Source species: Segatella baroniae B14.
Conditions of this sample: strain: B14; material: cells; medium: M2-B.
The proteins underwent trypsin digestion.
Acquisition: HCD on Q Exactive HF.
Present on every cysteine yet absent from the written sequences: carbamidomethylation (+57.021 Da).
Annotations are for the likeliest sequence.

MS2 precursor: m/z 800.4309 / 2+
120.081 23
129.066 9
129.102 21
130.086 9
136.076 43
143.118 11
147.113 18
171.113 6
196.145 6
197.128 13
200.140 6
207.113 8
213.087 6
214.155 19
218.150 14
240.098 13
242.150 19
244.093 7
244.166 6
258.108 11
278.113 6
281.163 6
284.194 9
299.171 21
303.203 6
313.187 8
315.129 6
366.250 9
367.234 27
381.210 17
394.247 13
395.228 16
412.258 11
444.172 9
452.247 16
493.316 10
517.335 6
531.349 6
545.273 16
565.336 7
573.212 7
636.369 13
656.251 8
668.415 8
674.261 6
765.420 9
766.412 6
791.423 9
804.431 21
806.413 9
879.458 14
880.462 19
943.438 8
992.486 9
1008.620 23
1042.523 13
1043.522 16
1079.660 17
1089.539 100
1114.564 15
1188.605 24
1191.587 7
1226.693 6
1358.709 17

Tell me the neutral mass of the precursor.
Evaluating 2 × (m/z − 1.00728) gives 1598.847 Da.

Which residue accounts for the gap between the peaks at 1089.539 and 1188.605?
Spacing 99.066 -> valine (V), residue mass 99.068.

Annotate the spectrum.
147.113 y1 | 303.203 y3 | 517.335 y5 | 806.413 y7 | 992.486 y8 | 1089.539 y9 | 545.273 y9(2+) | 1188.605 y10 | 1358.709 y12 | 242.150 b2 | 299.171 b3 | 412.258 b4 | 129.102 y1-18 | 130.086 y1-17 | 281.163 b3-18 | 394.247 b4-18 | 395.228 b4-17 | 493.316 b5-18 | 214.155 a2 | 791.423 precursor-18(2+) | 284.194 int(LGI) | 367.234 int(GIVP) | 444.172 int(PWC) | 573.212 int(PWCE) | 674.261 int(PWCET)

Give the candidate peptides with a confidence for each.
1) QLGIVPWCETIGVK	0.99